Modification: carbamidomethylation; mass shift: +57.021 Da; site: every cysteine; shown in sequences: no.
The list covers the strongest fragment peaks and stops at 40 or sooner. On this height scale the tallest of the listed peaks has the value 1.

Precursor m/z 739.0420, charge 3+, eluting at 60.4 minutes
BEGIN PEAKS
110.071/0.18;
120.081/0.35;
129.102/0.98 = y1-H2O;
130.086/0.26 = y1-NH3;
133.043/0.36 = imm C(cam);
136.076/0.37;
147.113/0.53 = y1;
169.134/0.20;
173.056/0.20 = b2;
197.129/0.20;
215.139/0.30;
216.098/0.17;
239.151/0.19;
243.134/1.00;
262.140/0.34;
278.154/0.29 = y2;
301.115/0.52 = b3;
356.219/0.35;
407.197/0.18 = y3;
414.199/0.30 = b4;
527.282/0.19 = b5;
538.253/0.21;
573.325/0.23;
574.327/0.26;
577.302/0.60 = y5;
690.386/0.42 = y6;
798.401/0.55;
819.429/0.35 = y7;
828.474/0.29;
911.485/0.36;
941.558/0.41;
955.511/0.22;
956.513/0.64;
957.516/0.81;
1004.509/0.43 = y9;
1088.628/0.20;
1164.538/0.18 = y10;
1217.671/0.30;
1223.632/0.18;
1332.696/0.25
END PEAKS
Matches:
- GDQILKPVEACGQEIGLEMK	99%
Elemental formula: C94H159N25O32S2 | Calculated mass: 2214.1024 Da | Precursor mass error: +0.8 ppm | Backbone bonds with an ion: 12 of 19 | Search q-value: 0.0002 | Measured neutral mass: 2214.104 Da | Termini: one end was not made by the enzyme | Stretches of unproven order: G1-D2, K6-A10, G12-Q13, G16-L17

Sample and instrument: Digest: trypsin. The instrument was Orbitrap Exploris 480, and the fragmentation method was HCD.